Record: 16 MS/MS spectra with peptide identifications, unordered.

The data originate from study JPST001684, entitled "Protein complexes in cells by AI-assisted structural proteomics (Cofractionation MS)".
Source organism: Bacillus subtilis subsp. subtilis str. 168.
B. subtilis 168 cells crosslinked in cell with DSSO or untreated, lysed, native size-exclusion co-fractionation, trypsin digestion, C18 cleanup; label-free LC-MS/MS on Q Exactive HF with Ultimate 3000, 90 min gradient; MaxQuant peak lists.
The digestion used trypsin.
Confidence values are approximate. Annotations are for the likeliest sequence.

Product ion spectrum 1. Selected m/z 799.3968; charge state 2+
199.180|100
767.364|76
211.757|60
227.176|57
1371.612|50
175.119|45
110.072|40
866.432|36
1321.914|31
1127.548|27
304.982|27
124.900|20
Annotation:
* 175.12 = y1 +R
* 767.36 = y6
* 866.43 = y7 +V
* 1127.55 = y9 +FN
* 1371.61 = y11 +ED
* 227.18 = b2 +IL
* 199.18 = a2
Candidates:
1) ILEDFNVSVYNER (90%)

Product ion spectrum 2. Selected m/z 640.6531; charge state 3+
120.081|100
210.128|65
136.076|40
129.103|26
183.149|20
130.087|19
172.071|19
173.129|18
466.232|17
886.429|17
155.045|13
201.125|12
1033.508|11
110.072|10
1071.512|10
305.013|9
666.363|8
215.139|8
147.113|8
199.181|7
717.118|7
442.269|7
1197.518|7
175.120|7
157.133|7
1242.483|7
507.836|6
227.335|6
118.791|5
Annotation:
* 147.11 = y1 +K
* 466.23 = y4 +SMT
* 886.43 = y8
* 1033.51 = y9 +F
* 172.07 = b2 +GN
* 129.10 = y1-H2O
* 130.09 = y1-NH3
* 155.05 = b2-NH3
* 173.13 = int. SI-CO
* 201.13 = int. SI
* 120.08 = immonium F
* 136.08 = immonium Y
Candidates:
1) GNIDSISSLFGYTVSMTK (90%)

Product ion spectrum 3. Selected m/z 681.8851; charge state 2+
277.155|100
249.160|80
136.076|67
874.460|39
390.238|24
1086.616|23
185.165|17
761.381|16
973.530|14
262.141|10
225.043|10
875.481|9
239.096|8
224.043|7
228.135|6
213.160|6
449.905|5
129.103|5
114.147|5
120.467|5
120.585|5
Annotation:
* 262.14 = y2 +DK
* 761.38 = y7
* 874.46 = y8 +I
* 973.53 = y9 +V
* 1086.62 = y10 +L
* 277.16 = b2 +YL
* 390.24 = b3 +L
* 129.10 = y1-H2O
* 249.16 = a2
* 185.17 = int. LV-CO
* 213.16 = int. LV
* 228.14 = int. IN
* 136.08 = immonium Y
Candidates:
1) YLLVINASNIDK (90%)

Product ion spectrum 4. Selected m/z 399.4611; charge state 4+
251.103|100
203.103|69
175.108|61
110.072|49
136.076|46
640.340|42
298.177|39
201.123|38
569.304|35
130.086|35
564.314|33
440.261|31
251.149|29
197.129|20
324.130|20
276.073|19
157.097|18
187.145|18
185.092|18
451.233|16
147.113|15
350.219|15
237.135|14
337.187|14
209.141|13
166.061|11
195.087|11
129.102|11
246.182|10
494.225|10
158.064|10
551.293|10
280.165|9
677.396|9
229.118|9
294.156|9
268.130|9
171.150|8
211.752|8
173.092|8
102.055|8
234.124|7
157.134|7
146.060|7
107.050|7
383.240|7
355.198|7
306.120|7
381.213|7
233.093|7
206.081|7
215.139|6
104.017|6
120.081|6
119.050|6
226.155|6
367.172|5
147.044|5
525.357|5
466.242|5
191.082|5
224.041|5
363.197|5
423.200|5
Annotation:
* 147.11 = y1 +K
* 246.18 = y2 +V
* 383.24 = y3 +H
* 440.26 = y4 +G
* 569.30 = y5 +E
* 640.34 = y6 +A
* 129.10 = y1-H2O
* 130.09 = y1-NH3
* 551.29 = y5-H2O
* 251.10 = a2
* 294.16 = int. GHV
* 306.12 = int. EGH-H2O
* 324.13 = int. EGH
* 350.22 = int. IHV
* 423.20 = int. EGHV
* 451.23 = int. HVVD
* 102.06 = immonium E
* 110.07 = immonium H
* 136.08 = immonium Y
Candidates:
1) DYIHVVDLAEGHVK (90%)

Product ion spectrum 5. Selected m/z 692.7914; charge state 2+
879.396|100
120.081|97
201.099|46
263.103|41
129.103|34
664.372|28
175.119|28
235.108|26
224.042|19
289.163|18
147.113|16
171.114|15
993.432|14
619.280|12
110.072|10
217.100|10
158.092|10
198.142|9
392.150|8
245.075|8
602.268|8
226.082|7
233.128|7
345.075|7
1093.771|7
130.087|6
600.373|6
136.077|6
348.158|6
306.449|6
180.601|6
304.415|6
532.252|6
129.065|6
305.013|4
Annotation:
* 175.12 = y1 +R
* 289.16 = y2 +N
* 532.25 = y4 +NE
* 619.28 = y5 +S
* 879.40 = y7 +PY
* 993.43 = y8 +N
* 263.10 = b2 +FD
* 392.15 = b3 +E
* 158.09 = y1-NH3
* 235.11 = a2
* 245.08 = int. DE
* 348.16 = int. PYS
* 120.08 = immonium F
* 136.08 = immonium Y
Candidates:
1) FDENPYSNENR (99%)

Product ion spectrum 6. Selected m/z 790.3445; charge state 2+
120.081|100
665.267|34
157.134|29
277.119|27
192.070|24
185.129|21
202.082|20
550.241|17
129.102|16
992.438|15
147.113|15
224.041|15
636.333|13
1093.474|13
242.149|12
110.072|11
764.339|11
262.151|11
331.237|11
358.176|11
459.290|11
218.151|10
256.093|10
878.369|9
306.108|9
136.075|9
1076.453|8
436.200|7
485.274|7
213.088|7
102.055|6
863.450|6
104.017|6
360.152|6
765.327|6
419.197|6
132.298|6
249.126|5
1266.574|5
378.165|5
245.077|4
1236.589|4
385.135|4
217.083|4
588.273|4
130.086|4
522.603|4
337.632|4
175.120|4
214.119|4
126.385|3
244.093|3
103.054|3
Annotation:
* 175.12 = y1 +R
* 262.15 = y2 +S
* 436.20 = y3 +C[+71.0371]
* 550.24 = y4 +N
* 665.27 = y5 +D
* 764.34 = y6 +V
* 878.37 = y7 +N
* 992.44 = y8 +N
* 1093.47 = y9 +T
* 358.18 = b3 +[-17.0265]-QVF
* 588.27 = b5 +ET
* 1076.45 = y9-NH3
* 378.17 = int. FET
* 102.06 = immonium E
* 120.08 = immonium F
Candidates:
1) [-17.0265]-QVFETNNVDNC[+71.0371]SR (90%)

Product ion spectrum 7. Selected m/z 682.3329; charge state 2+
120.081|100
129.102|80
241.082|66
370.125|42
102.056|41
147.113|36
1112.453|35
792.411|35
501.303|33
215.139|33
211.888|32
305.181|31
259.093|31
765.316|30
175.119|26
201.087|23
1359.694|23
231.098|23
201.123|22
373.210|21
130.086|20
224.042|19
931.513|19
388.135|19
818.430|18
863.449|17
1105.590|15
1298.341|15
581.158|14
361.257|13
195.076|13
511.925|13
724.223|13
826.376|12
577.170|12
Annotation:
* 147.11 = y1 +K
* 305.18 = y3 +SA
* 792.41 = y8
* 863.45 = y9 +A
* 259.09 = b2 +EE
* 388.14 = b3 +E
* 129.10 = y1-H2O
* 130.09 = y1-NH3
* 201.12 = y2-NH3
* 241.08 = b2-H2O
* 370.13 = b3-H2O
* 102.06 = a1
* 231.10 = a2
* 201.09 = int. AE
Candidates:
1) EEELAESSAISAK (99%)

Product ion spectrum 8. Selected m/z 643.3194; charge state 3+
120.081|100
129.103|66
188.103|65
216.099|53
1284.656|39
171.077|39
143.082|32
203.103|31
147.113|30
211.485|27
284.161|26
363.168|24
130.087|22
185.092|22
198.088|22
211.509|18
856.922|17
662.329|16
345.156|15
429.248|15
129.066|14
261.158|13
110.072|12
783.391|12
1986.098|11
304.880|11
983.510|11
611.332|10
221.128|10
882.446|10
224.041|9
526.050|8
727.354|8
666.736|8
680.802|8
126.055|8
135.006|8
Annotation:
* 147.11 = y1 +K
* 261.16 = y2 +N
* 429.25 = y4 +PA
* 662.33 = y11^2
* 783.39 = y13^2 +IE
* 856.92 = y14^2 +F
* 216.10 = b2 +NT
* 363.17 = b3 +F
* 129.10 = y1-H2O
* 130.09 = y1-NH3
* 198.09 = b2-H2O
* 345.16 = b3-H2O
* 188.10 = a2
* 110.07 = immonium H
* 120.08 = immonium F
Candidates:
1) NTFIEHNEINRMPANK (90%)

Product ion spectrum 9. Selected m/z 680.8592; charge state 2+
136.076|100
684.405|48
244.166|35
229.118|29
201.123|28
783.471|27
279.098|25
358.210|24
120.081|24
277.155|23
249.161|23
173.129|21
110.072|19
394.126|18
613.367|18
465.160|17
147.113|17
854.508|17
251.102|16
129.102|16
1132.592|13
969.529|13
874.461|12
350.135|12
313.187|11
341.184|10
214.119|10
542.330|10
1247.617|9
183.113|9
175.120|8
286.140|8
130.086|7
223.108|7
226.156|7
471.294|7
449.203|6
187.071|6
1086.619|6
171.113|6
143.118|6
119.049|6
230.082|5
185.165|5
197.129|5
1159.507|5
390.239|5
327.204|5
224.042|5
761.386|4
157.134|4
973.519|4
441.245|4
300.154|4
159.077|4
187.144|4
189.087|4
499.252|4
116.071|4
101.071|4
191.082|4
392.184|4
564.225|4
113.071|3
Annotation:
* 147.11 = y1 +K
* 244.17 = y2 +P
* 358.21 = y3 +N
* 471.29 = y4 +I
* 542.33 = y5 +A
* 613.37 = y6 +A
* 684.41 = y7 +A
* 783.47 = y8 +V
* 854.51 = y9 +A
* 969.53 = y10 +D
* 1132.59 = y11 +Y
* 1247.62 = y12 +D
* 229.12 = b2 +ID
* 392.18 = b3 +Y
* 129.10 = y1-H2O
* 130.09 = y1-NH3
* 226.16 = y2-H2O
* 341.18 = y3-NH3
* 201.12 = a2
* 143.12 = int. AV-CO
* 159.08 = int. DA-CO
* 171.11 = int. AV
* 187.07 = int. DA
* 214.12 = int. AAA
* 251.10 = int. DY-CO
* 279.10 = int. DY
* 286.14 = int. DAV
* 313.19 = int. AVAA
* 327.20 = int. AAAI
* 350.14 = int. YDA
* 394.13 = int. DYD
* 449.20 = int. YDAV
* 465.16 = int. DYDA
* 136.08 = immonium Y
Candidates:
1) IDYDAVAAAINPK (99%)

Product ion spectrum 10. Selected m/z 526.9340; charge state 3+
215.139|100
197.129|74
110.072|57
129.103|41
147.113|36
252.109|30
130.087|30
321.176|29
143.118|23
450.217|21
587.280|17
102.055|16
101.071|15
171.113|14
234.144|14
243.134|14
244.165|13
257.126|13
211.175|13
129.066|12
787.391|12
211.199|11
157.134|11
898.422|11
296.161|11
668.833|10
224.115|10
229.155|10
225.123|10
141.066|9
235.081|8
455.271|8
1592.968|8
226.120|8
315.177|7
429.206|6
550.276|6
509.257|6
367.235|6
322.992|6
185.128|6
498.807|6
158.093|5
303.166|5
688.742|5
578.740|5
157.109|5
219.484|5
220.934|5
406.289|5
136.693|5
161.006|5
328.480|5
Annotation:
* 147.11 = y1 +K
* 234.14 = y2 +S
* 321.18 = y3 +S
* 450.22 = y4 +E
* 587.28 = y5 +H
* 787.39 = y7 +SL
* 668.83 = y12^2
* 243.13 = b2 +EL
* 129.10 = y1-H2O
* 130.09 = y1-NH3
* 303.17 = y3-H2O
* 898.42 = y8-NH3
* 225.12 = b2-H2O
* 296.16 = b3-H2O
* 102.06 = a1
* 215.14 = a2
* 143.12 = int. AV-CO
* 157.13 = int. LA-CO
* 171.11 = int. AV
* 185.13 = int. LA
* 224.12 = int. NH-CO
* 252.11 = int. NH
* 101.07 = immonium Q
* 110.07 = immonium H
Candidates:
1) ELAVNHQSLHESSK (99%)

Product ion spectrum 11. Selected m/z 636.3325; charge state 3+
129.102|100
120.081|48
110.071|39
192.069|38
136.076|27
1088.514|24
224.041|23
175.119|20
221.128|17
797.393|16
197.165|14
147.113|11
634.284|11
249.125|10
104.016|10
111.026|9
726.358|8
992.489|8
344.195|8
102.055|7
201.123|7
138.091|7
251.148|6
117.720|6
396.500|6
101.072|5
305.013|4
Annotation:
* 175.12 = y1 +R
* 726.36 = y6
* 797.39 = y7 +A
* 1088.51 = y10 +PGH
* 110.07 = immonium H
* 120.08 = immonium F
Candidates:
1) KITFLDTPGHAAFTTMR (90%)

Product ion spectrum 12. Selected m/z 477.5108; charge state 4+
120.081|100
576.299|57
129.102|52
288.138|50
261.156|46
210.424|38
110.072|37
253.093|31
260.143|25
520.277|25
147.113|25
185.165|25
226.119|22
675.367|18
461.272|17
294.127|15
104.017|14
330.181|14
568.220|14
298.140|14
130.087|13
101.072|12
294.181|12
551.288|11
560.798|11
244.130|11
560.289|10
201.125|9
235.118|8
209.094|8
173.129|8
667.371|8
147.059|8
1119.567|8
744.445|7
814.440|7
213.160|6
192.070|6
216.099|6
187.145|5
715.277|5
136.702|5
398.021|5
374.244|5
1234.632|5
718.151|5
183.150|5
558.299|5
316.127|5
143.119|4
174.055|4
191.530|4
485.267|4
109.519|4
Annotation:
* 147.11 = y1 +K
* 261.16 = y2 +N
* 374.24 = y3 +L
* 461.27 = y4 +S
* 576.30 = y5 +D
* 675.37 = y6 +V
* 288.14 = b2 +IC[+71.0371]
* 1119.57 = b9
* 560.29 = b9^2
* 129.10 = y1-H2O
* 130.09 = y1-NH3
* 244.13 = y2-NH3
* 551.29 = b9-H2O^2
* 260.14 = a2
* 173.13 = int. VT-CO
* 185.17 = int. IV-CO
* 201.13 = int. VT
* 213.16 = int. IV
* 235.12 = int. PH
* 110.07 = immonium H
* 120.08 = immonium F
Candidates:
1) IC[+71.0371]FPHLHVTIVDSLNK (90%)

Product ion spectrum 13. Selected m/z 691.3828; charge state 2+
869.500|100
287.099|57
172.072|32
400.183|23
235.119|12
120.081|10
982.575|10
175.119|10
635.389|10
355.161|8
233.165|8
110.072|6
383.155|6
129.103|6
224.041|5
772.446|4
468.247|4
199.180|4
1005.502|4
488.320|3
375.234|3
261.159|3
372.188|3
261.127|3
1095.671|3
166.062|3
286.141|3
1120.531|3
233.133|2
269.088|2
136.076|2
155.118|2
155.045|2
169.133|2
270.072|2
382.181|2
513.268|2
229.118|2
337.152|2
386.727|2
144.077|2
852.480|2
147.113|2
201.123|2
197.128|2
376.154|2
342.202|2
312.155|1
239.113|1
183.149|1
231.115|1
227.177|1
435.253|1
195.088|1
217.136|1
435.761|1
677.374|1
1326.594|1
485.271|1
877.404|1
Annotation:
* 175.12 = y1 +R
* 375.23 = y3 +TV
* 488.32 = y4 +I
* 635.39 = y5 +F
* 772.45 = y6 +H
* 386.73 = y6^2
* 869.50 = y7 +P
* 435.25 = y7^2
* 982.58 = y8 +L
* 1095.67 = y9 +L
* 172.07 = b2 +NG
* 287.10 = b3 +D
* 400.18 = b4 +L
* 513.27 = b5 +L
* 852.48 = y7-NH3
* 155.05 = b2-NH3
* 269.09 = b3-H2O
* 270.07 = b3-NH3
* 383.16 = b4-NH3
* 144.08 = a2
* 372.19 = a4
* 485.27 = a5
* 199.18 = int. LL-CO
* 201.12 = int. TV
* 227.18 = int. LL
* 229.12 = int. DL
* 233.17 = int. FI-CO
* 235.12 = int. PH
* 261.16 = int. FI
* 286.14 = int. GDL
* 342.20 = int. DLL
* 110.07 = immonium H
* 120.08 = immonium F
Candidates:
1) NGDLLPHFITVR (99%)

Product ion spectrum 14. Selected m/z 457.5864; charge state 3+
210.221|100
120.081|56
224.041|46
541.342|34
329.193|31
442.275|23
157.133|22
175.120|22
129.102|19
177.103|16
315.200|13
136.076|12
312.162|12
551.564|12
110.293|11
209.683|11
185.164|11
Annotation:
* 175.12 = y1 +R
* 329.19 = y3 +PG
* 442.28 = y4 +L
* 541.34 = y5 +V
* 312.16 = y3-NH3
* 157.13 = a2
* 120.08 = immonium F
Candidates:
1) LAGFEQPSVLPGR (90%)

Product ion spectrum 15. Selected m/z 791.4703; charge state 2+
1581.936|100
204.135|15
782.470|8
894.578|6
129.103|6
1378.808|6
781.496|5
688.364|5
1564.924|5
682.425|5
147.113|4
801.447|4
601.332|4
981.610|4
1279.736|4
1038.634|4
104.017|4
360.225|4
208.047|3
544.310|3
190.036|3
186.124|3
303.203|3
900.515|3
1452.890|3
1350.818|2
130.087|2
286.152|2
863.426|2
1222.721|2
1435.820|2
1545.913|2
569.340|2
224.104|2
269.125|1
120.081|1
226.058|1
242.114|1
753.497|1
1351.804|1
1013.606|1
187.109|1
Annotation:
* 147.11 = y1 +K
* 204.14 = y2 +G
* 303.20 = y3 +V
* 360.23 = y4 +G
* 544.31 = y6 +PS
* 601.33 = y7 +G
* 688.36 = y8 +S
* 801.45 = y9 +L
* 900.52 = y10 +V
* 1013.61 = y11 +I
* 1452.89 = y15
* 286.15 = b2 +ER
* 569.34 = b5 +GLL
* 682.43 = b6 +I
* 781.50 = b7 +V
* 894.58 = b8 +L
* 981.61 = b9 +S
* 1038.63 = b10 +G
* 1222.72 = b12 +PS
* 1279.74 = b13 +G
* 1378.81 = b14 +V
* 1435.82 = b15 +G
* 129.10 = y1-H2O
* 130.09 = y1-NH3
* 186.12 = y2-H2O
* 187.11 = y2-NH3
* 269.13 = b2-NH3
* 753.50 = a7
* 1350.82 = a14
* 782.47 = parent-H2O^2
* 1581.94 = parent
* 224.10 = int. SGP-H2O
* 242.11 = int. SGP
Candidates:
1) ERGLLIVLSGPSGVGK (99%)

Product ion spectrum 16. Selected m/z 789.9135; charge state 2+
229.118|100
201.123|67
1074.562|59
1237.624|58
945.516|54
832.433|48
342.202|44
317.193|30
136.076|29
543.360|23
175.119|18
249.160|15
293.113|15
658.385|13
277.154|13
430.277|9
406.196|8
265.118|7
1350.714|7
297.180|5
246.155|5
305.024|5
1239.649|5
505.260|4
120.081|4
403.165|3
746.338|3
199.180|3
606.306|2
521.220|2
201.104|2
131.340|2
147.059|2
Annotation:
* 175.12 = y1 +R
* 246.16 = y2 +A
* 317.19 = y3 +A
* 430.28 = y4 +I
* 543.36 = y5 +L
* 658.39 = y6 +D
* 832.43 = y7 +C[+71.0371]
* 945.52 = y8 +L
* 1074.56 = y9 +E
* 1237.62 = y10 +Y
* 1350.71 = y11 +L
* 229.12 = b2 +DL
* 342.20 = b3 +L
* 505.26 = b4 +Y
* 201.12 = a2
* 249.16 = int. LY-CO
* 265.12 = int. YE-CO
* 277.15 = int. LY
* 293.11 = int. YE
* 403.17 = int. LC[+71.0371]D
* 406.20 = int. LYE
* 136.08 = immonium Y
Candidates:
1) DLLYELC[+71.0371]DLIAAR (90%)